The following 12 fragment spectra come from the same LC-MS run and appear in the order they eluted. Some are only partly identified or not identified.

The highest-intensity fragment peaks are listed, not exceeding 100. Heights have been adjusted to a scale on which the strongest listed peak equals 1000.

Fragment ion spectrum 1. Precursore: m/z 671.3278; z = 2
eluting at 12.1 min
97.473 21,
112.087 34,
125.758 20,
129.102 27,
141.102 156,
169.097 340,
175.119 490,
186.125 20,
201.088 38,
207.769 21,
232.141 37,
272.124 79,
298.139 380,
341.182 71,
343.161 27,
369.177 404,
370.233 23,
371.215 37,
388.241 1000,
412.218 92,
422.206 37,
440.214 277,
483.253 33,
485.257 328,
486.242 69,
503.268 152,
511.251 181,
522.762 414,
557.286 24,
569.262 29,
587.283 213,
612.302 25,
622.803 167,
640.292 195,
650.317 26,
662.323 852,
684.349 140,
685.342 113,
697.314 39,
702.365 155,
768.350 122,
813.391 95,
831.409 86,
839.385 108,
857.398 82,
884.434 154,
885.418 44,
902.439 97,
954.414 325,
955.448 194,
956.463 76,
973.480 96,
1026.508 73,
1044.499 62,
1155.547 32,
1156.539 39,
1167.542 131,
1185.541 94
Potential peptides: unknown
Observed mass: 1340.641 Da

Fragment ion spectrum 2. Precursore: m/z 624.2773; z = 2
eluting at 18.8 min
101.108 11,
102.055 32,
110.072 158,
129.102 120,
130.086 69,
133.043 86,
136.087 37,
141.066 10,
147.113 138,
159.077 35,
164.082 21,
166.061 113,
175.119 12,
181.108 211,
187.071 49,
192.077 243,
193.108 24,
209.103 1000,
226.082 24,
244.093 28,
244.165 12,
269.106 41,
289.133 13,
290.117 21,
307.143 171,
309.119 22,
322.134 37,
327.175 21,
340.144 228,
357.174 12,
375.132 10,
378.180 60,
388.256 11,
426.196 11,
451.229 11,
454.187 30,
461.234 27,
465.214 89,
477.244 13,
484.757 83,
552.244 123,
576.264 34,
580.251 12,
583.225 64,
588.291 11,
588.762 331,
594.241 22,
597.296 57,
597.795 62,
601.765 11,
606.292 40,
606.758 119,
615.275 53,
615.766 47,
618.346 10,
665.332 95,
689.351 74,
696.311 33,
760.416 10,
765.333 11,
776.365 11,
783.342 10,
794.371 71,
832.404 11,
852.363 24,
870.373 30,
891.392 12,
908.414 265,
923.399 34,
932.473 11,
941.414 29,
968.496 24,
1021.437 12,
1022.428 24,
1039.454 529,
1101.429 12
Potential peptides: no reliable match
Observed mass: 1246.540 Da

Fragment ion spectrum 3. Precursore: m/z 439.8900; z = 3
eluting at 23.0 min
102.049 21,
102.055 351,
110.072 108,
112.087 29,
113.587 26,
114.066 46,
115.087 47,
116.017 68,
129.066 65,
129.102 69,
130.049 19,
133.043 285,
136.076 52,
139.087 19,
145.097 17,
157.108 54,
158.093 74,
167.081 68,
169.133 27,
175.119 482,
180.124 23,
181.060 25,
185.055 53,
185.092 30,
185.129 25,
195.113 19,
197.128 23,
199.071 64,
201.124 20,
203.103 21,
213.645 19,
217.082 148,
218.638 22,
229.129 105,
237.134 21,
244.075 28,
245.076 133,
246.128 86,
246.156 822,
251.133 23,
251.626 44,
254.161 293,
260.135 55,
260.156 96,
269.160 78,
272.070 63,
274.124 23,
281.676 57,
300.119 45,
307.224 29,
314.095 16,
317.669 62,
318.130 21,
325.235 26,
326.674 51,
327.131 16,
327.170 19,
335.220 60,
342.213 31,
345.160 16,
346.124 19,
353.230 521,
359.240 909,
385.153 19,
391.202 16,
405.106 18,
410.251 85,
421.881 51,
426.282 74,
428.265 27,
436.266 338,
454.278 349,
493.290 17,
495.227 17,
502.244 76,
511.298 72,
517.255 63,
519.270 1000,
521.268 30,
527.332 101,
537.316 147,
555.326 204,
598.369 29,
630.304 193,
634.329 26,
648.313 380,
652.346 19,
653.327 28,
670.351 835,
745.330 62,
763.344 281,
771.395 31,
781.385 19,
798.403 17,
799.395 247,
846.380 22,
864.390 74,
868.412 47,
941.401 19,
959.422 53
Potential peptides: no reliable match
Observed mass: 1316.648 Da

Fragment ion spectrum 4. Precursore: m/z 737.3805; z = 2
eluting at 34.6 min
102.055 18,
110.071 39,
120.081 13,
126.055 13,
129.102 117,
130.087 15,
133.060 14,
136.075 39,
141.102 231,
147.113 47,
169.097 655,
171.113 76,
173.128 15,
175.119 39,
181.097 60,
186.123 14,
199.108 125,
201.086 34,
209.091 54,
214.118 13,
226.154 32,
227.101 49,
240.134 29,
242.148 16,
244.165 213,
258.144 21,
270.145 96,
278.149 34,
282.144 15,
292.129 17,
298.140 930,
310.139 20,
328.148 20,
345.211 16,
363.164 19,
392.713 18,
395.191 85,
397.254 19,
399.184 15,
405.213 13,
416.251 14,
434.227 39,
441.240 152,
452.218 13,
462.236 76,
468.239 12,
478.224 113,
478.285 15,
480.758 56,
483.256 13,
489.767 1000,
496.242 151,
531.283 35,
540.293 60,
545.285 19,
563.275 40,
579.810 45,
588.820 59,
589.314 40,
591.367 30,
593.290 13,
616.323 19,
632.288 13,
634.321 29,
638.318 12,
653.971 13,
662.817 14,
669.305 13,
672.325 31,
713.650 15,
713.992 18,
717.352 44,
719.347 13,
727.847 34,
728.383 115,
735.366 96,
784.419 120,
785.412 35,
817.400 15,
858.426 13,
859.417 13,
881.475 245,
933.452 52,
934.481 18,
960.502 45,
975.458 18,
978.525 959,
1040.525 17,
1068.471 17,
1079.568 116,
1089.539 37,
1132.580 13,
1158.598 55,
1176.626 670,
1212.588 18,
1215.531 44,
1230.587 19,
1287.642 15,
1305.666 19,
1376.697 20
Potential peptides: no confident match
Observed mass: 1472.746 Da

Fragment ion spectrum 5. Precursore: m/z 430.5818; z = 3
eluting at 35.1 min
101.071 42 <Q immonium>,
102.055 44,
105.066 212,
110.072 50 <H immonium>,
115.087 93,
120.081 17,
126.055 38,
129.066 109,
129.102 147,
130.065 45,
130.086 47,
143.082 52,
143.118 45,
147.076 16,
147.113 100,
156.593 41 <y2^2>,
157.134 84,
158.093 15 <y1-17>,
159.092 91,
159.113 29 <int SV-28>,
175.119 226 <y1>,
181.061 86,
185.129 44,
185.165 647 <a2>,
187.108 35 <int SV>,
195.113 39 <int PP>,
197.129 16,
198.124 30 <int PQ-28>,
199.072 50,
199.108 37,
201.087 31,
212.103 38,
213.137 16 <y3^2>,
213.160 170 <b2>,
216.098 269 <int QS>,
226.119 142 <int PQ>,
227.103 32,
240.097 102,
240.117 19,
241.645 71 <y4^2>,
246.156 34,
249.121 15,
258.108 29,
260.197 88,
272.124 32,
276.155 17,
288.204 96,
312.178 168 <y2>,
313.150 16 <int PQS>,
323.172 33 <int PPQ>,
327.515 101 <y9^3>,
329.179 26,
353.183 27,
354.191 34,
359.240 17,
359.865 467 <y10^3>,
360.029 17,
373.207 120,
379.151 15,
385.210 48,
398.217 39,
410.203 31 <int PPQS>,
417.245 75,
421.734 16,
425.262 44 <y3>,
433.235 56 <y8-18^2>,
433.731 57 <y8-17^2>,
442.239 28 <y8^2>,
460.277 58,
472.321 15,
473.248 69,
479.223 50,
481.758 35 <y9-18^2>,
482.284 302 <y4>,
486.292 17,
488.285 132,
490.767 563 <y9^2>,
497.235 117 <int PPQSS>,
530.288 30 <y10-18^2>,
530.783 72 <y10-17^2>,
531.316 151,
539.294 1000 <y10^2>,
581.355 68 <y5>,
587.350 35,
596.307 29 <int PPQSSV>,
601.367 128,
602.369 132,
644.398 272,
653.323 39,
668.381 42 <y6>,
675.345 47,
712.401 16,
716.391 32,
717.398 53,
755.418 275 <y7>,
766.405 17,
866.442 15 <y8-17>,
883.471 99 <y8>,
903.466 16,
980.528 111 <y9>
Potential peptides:
1) VIPPQSSVGIHR [near certain, 99%]
Precursor mass error: -1.2 ppm | Observed mass: 1288.724 Da

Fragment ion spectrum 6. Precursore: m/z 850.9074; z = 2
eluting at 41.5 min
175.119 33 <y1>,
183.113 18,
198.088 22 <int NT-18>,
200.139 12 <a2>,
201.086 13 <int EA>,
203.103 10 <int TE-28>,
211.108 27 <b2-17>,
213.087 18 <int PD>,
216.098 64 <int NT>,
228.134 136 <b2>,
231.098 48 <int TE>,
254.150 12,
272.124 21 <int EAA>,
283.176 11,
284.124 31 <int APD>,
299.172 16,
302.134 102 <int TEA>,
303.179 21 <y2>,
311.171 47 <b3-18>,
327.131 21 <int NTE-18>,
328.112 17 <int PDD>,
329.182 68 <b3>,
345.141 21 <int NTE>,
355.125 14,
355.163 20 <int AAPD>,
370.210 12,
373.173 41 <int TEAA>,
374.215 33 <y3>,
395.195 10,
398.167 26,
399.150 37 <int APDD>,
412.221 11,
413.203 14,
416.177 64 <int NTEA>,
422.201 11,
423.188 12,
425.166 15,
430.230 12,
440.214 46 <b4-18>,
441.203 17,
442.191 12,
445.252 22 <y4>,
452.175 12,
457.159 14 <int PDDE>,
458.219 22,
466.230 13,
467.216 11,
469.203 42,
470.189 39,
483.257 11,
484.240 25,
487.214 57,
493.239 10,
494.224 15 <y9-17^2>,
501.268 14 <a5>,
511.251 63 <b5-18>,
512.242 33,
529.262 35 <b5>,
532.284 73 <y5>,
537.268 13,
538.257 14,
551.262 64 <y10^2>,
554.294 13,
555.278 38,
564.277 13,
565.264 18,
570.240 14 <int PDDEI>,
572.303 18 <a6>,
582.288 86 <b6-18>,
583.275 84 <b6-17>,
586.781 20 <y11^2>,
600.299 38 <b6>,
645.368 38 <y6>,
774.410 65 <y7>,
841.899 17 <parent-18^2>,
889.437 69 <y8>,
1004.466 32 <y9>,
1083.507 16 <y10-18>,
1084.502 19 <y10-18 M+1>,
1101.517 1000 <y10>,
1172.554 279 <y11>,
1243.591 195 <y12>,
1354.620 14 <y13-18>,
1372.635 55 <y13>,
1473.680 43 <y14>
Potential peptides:
1) LNTEAAPDDEISAAQR [near certain, 99%]
Precursor mass error: -0.6 ppm | Observed mass: 1699.800 Da

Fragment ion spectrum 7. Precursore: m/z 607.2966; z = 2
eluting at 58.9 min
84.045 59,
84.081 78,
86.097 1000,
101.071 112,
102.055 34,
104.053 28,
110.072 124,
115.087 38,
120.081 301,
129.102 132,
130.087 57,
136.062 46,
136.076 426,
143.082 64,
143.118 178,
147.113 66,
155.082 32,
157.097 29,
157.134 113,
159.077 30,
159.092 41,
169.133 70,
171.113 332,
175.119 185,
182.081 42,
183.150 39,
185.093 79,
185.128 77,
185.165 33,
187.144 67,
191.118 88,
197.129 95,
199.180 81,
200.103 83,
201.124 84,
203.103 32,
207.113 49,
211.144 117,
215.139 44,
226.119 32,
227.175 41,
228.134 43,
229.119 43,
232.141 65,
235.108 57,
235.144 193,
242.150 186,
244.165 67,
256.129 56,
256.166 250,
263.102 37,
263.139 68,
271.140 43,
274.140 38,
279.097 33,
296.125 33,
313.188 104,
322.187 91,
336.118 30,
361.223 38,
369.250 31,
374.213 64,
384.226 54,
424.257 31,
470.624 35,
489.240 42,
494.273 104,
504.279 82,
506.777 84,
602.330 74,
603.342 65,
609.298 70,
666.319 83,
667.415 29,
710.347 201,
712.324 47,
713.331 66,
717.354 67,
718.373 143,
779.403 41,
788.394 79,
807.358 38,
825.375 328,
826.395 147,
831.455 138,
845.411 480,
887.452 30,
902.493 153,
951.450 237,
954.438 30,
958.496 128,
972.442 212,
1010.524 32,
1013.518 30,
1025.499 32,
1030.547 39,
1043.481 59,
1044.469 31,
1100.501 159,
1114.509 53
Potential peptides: unknown
Observed mass: 1212.579 Da

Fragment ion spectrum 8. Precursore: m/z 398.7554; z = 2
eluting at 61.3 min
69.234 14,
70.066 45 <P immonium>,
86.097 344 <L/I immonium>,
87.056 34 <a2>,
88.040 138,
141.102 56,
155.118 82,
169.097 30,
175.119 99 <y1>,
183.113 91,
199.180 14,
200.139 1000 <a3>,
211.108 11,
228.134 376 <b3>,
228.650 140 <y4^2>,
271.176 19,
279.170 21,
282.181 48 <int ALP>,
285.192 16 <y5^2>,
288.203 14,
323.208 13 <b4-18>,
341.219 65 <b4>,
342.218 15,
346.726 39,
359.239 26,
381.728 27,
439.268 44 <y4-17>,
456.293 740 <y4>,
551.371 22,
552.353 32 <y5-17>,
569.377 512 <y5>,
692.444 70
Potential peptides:
1) GGLIALPR [toss-up, 45%]
2) another sequence or form [toss-up, 55%]
Observed mass: 795.496 Da

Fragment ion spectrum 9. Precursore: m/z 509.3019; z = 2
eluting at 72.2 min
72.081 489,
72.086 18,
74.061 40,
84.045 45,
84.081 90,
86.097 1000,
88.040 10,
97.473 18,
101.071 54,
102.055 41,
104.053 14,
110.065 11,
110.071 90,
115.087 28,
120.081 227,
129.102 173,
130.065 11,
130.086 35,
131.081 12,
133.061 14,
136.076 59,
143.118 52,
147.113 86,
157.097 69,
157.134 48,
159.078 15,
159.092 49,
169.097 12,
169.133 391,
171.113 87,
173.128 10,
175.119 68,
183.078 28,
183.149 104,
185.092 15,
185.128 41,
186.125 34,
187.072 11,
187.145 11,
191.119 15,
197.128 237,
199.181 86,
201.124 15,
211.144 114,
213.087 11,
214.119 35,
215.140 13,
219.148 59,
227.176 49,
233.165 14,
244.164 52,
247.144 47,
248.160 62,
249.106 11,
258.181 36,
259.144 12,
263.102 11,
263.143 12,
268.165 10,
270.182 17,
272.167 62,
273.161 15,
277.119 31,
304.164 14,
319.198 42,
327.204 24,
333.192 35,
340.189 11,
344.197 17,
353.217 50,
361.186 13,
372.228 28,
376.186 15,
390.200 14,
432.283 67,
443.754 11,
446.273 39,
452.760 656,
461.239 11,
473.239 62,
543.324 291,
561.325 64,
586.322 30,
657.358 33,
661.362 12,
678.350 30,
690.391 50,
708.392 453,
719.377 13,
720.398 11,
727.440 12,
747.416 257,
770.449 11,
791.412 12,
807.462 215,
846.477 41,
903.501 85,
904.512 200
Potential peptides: no reliable match
Observed mass: 1016.589 Da
Several fragments fit a peptide of similar m/z: LGVGFPTGIR (2+, m/z 508.80): b2 171.113, y1 175.119, b3 270.182, b4 327.204, y4 446.273, y5 543.324, y6 690.391, y7 747.416, y9 903.501

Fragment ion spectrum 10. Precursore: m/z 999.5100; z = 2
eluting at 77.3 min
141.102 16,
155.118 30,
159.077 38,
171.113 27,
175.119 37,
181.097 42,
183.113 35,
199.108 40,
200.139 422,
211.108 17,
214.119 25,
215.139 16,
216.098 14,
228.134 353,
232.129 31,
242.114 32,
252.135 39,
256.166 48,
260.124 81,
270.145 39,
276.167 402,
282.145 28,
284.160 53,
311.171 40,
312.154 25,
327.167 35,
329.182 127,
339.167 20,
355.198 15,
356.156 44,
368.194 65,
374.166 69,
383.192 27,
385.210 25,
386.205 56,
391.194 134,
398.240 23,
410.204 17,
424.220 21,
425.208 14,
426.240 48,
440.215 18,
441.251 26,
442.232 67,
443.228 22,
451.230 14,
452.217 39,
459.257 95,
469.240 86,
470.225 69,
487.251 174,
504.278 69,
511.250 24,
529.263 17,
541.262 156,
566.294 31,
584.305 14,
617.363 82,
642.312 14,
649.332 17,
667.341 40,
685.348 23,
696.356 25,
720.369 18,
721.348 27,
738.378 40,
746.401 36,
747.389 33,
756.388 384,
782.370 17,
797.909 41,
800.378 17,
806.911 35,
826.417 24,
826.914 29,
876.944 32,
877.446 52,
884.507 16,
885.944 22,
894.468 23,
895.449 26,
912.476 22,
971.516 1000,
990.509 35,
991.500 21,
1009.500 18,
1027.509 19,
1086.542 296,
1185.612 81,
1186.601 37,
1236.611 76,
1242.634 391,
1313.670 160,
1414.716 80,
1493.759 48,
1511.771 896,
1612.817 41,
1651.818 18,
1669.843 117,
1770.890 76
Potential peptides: none found
Observed mass: 1997.005 Da

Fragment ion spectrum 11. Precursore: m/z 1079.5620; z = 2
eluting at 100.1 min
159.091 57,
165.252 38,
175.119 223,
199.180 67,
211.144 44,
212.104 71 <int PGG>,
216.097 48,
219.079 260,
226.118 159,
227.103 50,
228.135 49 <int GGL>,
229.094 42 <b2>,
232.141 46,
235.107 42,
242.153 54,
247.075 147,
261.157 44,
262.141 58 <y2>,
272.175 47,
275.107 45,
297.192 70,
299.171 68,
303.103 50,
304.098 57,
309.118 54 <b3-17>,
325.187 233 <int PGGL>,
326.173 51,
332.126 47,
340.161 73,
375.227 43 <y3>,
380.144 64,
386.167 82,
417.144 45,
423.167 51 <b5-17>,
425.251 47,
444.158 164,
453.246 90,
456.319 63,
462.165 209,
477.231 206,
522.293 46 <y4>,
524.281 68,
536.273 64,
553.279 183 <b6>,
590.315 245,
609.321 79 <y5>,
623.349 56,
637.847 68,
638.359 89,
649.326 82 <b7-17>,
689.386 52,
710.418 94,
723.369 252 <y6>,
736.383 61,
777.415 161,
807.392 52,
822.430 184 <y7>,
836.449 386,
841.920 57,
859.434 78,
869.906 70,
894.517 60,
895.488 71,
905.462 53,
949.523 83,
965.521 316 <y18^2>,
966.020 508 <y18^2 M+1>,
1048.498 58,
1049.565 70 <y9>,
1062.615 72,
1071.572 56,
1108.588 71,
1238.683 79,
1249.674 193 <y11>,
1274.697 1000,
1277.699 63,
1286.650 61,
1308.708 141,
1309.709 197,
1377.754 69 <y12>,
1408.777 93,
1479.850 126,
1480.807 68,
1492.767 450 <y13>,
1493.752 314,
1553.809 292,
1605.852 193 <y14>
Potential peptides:
1) NNPGGLLDQSIQVVNSFIDK [near certain, 99%]
Precursor mass error: +1.3 ppm | Observed mass: 2157.109 Da

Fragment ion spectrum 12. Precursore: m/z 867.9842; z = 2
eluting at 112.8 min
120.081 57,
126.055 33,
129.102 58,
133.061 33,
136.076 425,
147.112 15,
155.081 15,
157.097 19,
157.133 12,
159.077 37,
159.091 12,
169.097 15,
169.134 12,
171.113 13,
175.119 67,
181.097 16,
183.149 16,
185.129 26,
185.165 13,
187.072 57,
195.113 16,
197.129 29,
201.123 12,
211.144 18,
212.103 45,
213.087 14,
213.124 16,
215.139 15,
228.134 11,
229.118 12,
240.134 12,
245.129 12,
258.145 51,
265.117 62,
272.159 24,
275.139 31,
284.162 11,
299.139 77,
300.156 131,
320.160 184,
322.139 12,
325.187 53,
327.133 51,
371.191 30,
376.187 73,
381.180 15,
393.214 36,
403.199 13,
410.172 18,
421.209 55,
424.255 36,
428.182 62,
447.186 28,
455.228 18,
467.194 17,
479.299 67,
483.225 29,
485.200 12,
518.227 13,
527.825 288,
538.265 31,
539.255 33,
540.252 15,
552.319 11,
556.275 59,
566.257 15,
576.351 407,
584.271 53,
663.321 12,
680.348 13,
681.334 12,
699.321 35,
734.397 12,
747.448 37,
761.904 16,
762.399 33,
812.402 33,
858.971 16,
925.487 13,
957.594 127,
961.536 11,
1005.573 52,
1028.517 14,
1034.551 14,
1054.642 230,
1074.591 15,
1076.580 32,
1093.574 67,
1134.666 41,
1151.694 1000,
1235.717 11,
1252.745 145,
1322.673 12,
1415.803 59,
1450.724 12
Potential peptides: no confident match
Observed mass: 1733.954 Da

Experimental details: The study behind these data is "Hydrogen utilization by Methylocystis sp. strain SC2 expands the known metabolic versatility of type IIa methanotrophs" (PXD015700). organism=Methylocystis hydrogenophila. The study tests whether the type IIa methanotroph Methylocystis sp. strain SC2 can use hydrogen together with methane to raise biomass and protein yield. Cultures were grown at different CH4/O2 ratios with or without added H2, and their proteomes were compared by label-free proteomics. The sample: strain: SC2; material: cells. Digestion protease: trypsin. Analysis was carried out on Q Exactive.